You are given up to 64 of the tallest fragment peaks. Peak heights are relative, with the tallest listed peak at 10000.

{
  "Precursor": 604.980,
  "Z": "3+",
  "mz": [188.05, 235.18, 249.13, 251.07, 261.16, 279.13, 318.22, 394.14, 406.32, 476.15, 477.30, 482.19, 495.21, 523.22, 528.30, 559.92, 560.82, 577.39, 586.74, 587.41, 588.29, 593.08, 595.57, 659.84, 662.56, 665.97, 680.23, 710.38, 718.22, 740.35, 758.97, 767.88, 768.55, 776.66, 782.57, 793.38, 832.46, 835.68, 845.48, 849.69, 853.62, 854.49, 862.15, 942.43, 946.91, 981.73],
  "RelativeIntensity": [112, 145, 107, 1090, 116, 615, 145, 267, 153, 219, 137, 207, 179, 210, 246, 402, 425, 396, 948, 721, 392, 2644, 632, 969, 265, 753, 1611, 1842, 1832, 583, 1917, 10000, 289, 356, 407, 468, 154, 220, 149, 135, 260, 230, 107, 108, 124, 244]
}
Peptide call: DYDTTVHQLFPDLIK[Label:13C(6)15N(2)] (99%)
Mods: a heavy SILAC label on K15
Elemental formula: C77[13C]6H125N17[15N]2O26
Matched intensity: 53%
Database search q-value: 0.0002
Protein: Aerobactin biosynthesis IucA/IucC family protein (NWMN_2082, A0A0H3K9S8)
Residues: 253-267
Order taken from the database: D1-Y2, T4-V6, F10-K15
Labelled peaks: {"251.07": "a2", "279.13": "b2", "394.14": "b3", "528.30": "b9-H2O++", "559.92": "y9++", "710.38": "y12++", "740.35": "y6", "758.97": "y13-H2O++", "767.88": "y13++", "832.46": "b7", "853.62": "y7", "981.73": "y8"}

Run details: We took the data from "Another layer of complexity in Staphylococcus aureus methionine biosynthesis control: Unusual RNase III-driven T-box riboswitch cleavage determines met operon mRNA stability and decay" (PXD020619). The sample was obtained from Staphylococcus aureus subsp. aureus str. Newman. The protease here was trypsin. Low-resolution MS/MS; allow 0.5 m/z on fragment masses.